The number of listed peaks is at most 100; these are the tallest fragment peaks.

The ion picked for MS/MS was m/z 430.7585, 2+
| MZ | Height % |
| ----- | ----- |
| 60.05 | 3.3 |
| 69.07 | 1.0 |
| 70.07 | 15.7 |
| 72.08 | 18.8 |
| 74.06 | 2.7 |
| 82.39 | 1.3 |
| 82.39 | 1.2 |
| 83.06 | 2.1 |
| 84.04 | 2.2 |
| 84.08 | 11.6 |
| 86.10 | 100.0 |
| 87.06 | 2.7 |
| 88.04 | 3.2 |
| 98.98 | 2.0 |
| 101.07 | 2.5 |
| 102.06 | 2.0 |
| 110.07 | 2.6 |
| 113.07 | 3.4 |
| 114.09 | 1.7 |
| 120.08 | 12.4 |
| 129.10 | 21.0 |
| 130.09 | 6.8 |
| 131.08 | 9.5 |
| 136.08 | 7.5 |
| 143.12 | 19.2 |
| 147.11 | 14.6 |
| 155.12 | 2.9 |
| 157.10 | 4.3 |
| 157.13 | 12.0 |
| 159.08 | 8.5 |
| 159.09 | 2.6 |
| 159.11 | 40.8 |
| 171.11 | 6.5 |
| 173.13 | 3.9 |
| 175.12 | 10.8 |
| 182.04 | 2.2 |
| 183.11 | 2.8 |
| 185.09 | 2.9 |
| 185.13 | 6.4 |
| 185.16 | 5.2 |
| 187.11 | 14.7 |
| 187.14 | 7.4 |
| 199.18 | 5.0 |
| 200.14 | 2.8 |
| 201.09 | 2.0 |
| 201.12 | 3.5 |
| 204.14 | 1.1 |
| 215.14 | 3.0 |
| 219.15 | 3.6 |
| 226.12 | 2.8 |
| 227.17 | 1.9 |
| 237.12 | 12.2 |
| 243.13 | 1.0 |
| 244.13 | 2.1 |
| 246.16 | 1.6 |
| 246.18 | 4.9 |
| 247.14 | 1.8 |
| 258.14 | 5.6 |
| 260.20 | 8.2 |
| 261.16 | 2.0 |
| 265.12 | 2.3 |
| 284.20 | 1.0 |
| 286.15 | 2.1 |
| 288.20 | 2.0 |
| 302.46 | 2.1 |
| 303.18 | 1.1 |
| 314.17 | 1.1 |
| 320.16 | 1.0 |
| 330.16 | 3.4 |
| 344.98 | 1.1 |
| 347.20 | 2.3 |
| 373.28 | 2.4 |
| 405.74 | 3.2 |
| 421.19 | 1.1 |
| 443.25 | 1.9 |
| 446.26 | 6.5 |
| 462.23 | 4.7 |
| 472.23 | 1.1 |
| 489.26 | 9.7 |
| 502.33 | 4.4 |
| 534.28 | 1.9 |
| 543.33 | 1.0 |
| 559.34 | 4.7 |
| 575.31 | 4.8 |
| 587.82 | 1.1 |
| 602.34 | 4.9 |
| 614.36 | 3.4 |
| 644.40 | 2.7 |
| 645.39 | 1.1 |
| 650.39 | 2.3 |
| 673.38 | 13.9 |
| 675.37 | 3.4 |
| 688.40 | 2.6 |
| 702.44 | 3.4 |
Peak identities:
S immonium 60.05
E-H2O immonium 84.04
K-NH3 immonium 84.08
L/I immonium 86.10
E immonium 102.06
y1-H2O 129.10
y1-NH3 130.09
a2 131.08
y1 147.11
b2 159.08
y2 260.20
int(SLE) 330.16
y3 373.28
int(SLEI) 443.25
y4 502.33
y6 702.44
Candidate: ASSLEILK
Estimated probability: 0.99
Modifications: none; Elemental formula: C38H69N9O13; Theoretical neutral mass: 859.5015 Da; Bond coverage: 5 of 7; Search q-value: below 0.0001; Precursor neutral mass: 859.502 Da; Residues the ladder does not order: A1-S2, S3-L4

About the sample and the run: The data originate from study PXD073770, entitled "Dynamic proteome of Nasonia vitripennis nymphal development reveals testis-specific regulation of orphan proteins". The sample derives from Nasonia vitripennis. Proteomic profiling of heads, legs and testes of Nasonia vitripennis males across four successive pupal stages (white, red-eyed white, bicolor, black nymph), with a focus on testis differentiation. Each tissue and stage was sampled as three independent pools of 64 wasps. Enzymatic digestion was performed using trypsin. Spectra from Q Exactive HF.